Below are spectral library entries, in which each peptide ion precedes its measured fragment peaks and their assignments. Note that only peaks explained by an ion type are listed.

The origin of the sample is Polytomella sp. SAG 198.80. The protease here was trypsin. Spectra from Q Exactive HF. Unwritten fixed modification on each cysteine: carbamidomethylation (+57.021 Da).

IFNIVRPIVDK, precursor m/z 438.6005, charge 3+
120.080  28 (imm F), 129.102  18 (y1-18), 147.112  17 (y1), 233.164  19 (a2), 262.132  38 (y2)
527.320  26 (y9^2), 570.330  37 (b5-17), 727.436  22 (y6), 809.487  15 (y7-17), 812.505  25 (a7)
826.505  100 (y7), 840.522  16 (b7), 939.585  78 (y8)
Confidence: 0.99